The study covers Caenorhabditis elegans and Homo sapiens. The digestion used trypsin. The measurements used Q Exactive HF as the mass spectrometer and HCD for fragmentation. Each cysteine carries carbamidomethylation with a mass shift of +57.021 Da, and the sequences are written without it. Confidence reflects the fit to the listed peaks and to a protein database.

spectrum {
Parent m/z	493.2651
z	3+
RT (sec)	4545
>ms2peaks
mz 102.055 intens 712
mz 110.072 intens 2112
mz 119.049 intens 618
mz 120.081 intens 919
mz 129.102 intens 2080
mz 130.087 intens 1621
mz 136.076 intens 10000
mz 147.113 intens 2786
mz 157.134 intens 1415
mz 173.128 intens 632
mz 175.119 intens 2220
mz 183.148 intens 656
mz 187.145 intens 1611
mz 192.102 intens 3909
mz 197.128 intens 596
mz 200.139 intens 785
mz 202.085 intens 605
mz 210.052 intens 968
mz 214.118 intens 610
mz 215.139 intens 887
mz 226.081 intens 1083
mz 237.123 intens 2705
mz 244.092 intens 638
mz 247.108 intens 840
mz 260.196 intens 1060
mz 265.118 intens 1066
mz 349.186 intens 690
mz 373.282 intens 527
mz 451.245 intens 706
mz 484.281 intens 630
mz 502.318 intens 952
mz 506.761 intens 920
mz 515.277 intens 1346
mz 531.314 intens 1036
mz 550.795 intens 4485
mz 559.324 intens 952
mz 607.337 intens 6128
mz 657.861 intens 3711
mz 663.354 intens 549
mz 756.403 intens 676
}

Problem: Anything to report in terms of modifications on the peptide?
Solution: No, none to report.

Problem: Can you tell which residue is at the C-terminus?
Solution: Arginine, written R.

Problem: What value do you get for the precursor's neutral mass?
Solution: First m/z − 1.00728, then × 3: 1476.773 Da.

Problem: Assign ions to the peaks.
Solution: 175.119 [y1 +R] | 451.245 [y7(2+)] | 515.277 [y8(2+) +Q] | 550.795 [y9(2+) +A] | 607.337 [y10(2+) +L] | 657.861 [y11(2+) +T] | 265.118 [b2 +YT] | 756.403 [y6-NH3] | 506.761 [y8-NH3(2+)] | 247.108 [b2-H2O] | 237.123 [a2] | 187.145 [internal TL-CO] | 197.128 [internal TL-H2O] | 215.139 [internal TL] | 102.055 [immonium E] | 136.076 [immonium Y]

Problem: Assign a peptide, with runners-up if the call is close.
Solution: {"YTLAQQLEEARR": 0.99}

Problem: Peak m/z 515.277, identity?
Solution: The peak at m/z 515.277 comes from y8(2+), that is, the last 8 residues (QQLEEARR), charge 2+.

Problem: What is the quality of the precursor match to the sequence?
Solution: The calculated m/z equals 493.2634; accordingly, the error equals +3.4 ppm.

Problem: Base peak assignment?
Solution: That's immonium Y at m/z 136.076, in other words the immonium ion of tyrosine.

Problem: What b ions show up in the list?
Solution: b2.